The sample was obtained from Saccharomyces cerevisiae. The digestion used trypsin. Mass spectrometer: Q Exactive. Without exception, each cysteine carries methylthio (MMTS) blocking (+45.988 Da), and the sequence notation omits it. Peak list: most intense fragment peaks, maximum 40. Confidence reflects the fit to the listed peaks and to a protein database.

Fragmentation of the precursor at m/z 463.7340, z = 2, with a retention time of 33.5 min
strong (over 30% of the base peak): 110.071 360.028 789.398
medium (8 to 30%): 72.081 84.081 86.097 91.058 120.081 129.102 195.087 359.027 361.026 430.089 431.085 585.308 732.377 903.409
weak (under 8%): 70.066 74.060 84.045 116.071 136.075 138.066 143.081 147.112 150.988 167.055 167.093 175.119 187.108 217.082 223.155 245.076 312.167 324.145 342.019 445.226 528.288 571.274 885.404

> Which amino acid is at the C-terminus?
R (arginine).

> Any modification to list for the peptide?
Negative.

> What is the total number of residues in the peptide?
The peptide has 9 residues.

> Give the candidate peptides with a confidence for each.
{"HGFGAQGPR": "firm"}

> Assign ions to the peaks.
70.066,P immonium
84.045,Q-17 immonium
110.071,H immonium
120.081,F immonium
167.093,a2
175.119,y1
195.087,b2
312.167,y3-17
324.145,b3-18
528.288,y5
585.308,y6
732.377,y7
789.398,y8

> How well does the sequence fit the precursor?
Taking 463.7332 as the calculated m/z, the error equals +1.7 ppm.